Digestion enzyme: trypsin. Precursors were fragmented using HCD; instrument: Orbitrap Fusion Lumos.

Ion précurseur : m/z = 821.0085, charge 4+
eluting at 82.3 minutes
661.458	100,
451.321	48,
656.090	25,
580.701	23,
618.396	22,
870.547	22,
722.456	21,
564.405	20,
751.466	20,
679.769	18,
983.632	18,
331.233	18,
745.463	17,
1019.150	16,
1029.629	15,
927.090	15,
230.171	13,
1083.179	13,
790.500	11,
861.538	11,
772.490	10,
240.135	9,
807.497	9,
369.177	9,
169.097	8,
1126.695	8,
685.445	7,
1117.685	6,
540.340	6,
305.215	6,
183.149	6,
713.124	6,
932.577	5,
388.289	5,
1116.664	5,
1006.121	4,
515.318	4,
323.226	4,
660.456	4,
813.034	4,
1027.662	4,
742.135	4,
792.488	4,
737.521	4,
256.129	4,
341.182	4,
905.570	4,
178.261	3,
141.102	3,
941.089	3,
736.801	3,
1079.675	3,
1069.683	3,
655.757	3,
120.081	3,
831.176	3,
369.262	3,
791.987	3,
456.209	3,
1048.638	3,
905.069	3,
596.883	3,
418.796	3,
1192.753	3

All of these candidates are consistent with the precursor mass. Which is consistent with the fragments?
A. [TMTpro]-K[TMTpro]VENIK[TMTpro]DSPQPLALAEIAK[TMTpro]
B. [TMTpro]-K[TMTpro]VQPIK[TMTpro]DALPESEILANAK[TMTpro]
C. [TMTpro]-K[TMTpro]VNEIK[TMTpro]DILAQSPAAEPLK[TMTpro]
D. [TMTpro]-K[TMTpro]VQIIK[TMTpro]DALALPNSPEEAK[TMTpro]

Candidate C. b and y ions matched: 11 for A, 4 for B, 32 for C and 4 for D.

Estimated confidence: 99%
Labelled peaks: 141.102: int PA-CO, 169.097: int PA, 240.135: int PAA, 256.129: int SPA, 305.215: tag ion, 331.233: y3 2+, 369.177: int PAAE, 369.262: b1 2+, 418.796: b2 2+, 451.321: y1, 515.318: y7 2+, 540.340: b4 2+, 564.405: y2, 580.701: b7 3+, 596.883: b5 2+, 618.396: b8 3+, 656.090: b9 3+, 661.458: y3, 679.769: b10 3+, 722.456: b11 3+, 737.521: b1, 751.466: b12 3+, 772.490: y4-H2O, 790.500: y4, 807.497: b14 3+, 813.034: b6 2+, 831.176: b15 3+, 861.538: y5, 870.547: b7 2+, 927.090: b8 2+, 932.577: y6, 983.632: b9 2+, 1019.150: b10 2+, 1029.629: y7, 1079.675: b4, 1083.179: b11 2+, 1116.664: y8, 1117.685: b12-H2O 2+, 1126.695: b12 2+, 1192.753: b5